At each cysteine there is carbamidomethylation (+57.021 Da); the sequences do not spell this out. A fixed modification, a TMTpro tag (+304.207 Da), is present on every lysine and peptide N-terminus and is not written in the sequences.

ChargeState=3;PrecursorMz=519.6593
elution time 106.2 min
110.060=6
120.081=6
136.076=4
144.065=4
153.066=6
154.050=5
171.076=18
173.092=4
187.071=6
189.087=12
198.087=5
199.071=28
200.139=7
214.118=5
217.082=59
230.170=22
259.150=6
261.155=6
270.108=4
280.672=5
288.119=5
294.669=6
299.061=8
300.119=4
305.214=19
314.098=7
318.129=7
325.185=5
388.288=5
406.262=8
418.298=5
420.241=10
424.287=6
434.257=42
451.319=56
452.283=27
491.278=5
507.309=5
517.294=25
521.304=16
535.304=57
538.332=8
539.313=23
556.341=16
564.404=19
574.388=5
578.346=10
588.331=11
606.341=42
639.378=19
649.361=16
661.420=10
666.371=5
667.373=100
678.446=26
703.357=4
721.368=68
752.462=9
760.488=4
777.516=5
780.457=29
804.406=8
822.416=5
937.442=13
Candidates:
* FSQIVNLK - 99%
Monoisotopic mass: 1555.9583 Da; Mass error: -1.4 ppm; Explained intensity: 39%; Bonds covered: 7 of 7; Taxon: Homo sapiens; Observed mass: 1555.956 Da; Order taken from the database: none
Assignments:
110.060=6 <unknown>
120.081=6 <F immonium>
136.076=4 <unknown>
144.065=4 <unknown>
153.066=6 <unknown>
154.050=5 <unknown>
171.076=18 <unknown>
173.092=4 <unknown>
187.071=6 <unknown>
189.087=12 <unknown>
198.087=5 <unknown>
199.071=28 <unknown>
200.139=7 <unknown>
214.118=5 <unknown>
217.082=59 <unknown>
230.170=22 <unknown>
259.150=6 <unknown>
261.155=6 <unknown>
270.108=4 <unknown>
280.672=5 <unknown>
288.119=5 <unknown>
294.669=6 <unknown>
299.061=8 <unknown>
300.119=4 <unknown>
305.214=19 <intact tag>
314.098=7 <unknown>
318.129=7 <unknown>
325.185=5 <unknown>
388.288=5 <unknown>
406.262=8 <unknown>
418.298=5 <unknown>
420.241=10 <unknown>
424.287=6 <a1>
434.257=42 <unknown>
451.319=56 <y1>
452.283=27 <b1>
491.278=5 <unknown>
507.309=5 <unknown>
517.294=25 <unknown>
521.304=16 <b2-18>
535.304=57 <unknown>
538.332=8 <unknown>
539.313=23 <b2>
556.341=16 <unknown>
564.404=19 <y2>
574.388=5 <unknown>
578.346=10 <unknown>
588.331=11 <unknown>
606.341=42 <unknown>
639.378=19 <a3>
649.361=16 <b3-18>
661.420=10 <y3-17>
666.371=5 <unknown>
667.373=100 <b3>
678.446=26 <y3>
703.357=4 <unknown>
721.368=68 <unknown>
752.462=9 <a4>
760.488=4 <y4-17>
777.516=5 <y4>
780.457=29 <b4>
804.406=8 <unknown>
822.416=5 <unknown>
937.442=13 <unknown>

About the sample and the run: The material is from Homo sapiens. Digestion protease: trypsin. Spectra were acquired by HCD fragmentation; the instrument was Orbitrap Exploris 480.